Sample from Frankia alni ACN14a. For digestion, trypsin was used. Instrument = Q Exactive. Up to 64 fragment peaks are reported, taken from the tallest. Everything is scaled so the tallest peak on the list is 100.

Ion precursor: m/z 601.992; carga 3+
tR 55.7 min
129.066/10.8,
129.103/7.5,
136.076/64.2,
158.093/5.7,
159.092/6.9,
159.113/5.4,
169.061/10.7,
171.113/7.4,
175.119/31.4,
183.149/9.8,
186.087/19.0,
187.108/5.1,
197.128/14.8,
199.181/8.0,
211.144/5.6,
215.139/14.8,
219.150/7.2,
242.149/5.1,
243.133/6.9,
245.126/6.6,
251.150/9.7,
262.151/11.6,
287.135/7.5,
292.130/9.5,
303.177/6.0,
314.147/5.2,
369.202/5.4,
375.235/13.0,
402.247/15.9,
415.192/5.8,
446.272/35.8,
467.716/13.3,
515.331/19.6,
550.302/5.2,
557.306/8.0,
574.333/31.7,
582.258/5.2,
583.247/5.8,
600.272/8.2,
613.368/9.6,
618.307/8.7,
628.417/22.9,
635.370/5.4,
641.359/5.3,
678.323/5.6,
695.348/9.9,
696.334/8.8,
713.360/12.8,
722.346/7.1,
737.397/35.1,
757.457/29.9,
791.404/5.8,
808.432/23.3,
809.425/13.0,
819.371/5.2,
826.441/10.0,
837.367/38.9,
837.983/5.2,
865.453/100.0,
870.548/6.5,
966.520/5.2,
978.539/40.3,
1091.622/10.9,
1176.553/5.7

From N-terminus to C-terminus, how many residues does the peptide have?
The peptide is 17 residues long.

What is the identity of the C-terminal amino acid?
Arginine, symbol R.

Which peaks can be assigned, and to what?
- 175.12: y1 +R
- 262.15: y2 +S
- 375.24: y3 +L
- 446.27: y4 +A
- 574.33: y5 +Q
- 737.40: y6 +Y
- 369.20: y6^2
- 808.43: y7 +A
- 865.45: y8 +G
- 978.54: y9 +I
- 1091.62: y10 +L
- 186.09: b2 +GQ
- 287.14: b3 +T
- 600.27: b6 +GQQ
- 713.36: b7 +L
- 826.44: b8 +L
- 245.13: y2-17
- 557.31: y5-17
- 791.40: y7-17
- 169.06: b2-17
- 582.26: b6-18
- 583.25: b6-17
- 695.35: b7-18
- 696.33: b7-17
- 158.09: a2
- 129.07: int GA
- 171.11: int IG
- 242.15: int QL
- 292.13: int YQ
- 314.15: int GQQ
- 415.19: int QTGQ
- 136.08: Imm-Y

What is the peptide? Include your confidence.
1) GQTGQQLLIGAYQALSR - probable, 90%